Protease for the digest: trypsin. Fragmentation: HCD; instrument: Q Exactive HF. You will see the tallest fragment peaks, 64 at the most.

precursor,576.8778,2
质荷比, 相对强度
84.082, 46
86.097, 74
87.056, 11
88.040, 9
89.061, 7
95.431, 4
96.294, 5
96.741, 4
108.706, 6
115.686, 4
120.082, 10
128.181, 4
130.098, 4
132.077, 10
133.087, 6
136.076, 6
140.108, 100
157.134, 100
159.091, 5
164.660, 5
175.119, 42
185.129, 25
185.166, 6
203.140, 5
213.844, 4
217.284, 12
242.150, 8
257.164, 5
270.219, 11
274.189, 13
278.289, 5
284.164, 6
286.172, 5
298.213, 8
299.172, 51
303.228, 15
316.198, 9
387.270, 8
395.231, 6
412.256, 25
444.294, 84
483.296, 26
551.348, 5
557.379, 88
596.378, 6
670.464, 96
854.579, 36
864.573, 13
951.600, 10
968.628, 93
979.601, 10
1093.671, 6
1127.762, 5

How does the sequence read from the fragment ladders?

For precursor m/z 576.8778 and charge 2+: neutral mass 1151.741 Da.

y-ion series, C-terminus onward, starting at 19.018 (water plus a proton):
y1 175.119: +156.101 = R
y2 274.189: +99.070 = V
y3 387.270: +113.081 = L/I
y4 444.294: +57.024 = G
y5 557.379: +113.085 = L/I
y6 670.464: +113.085 = L/I
y 854.579: +184.115 = possibly A + L/I (order not shown)
y 968.628: +114.049 = N
The last y ion falls 184.12 short of MH+, which corresponds to possibly A + L/I (order not shown)

We read the b series from the N-terminus, starting from a proton (1.007):
b2 185.129: +184.122 = possibly A + L/I (order not shown)
b3 299.172: +114.043 = N
b 483.296: +184.124 = possibly A + L/I (order not shown)
b 596.378: +113.082 = L/I

Partial sequence: {184.122}N{184.124}LLGLVR. Any L could be I.

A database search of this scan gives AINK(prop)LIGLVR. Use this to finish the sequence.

184.122 = AI (calculated 184.121)
184.124 = K(prop) (calculated 184.121)
The whole peptide comes to 1151.739 Da, against 1151.741 measured.

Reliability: 0.90
Fragment annotation: {"a2": 157.134, "y6": 670.464, "y8": 968.628, "y5": 557.379, "y4": 444.294, "imm. L/I": 86.097, "b3": 299.172, "y1": 175.119, "y7": 854.579, "b4": 483.296, "b2": 185.129, "int(INK(prop))": 412.256, "y2": 274.189, "int(K(prop)L-CO)": 270.219, "imm. N": 87.056, "y8-NH3": 951.600, "int(K(prop)L)": 298.213, "y3": 387.270, "b5": 596.378, "y2-NH3": 257.164}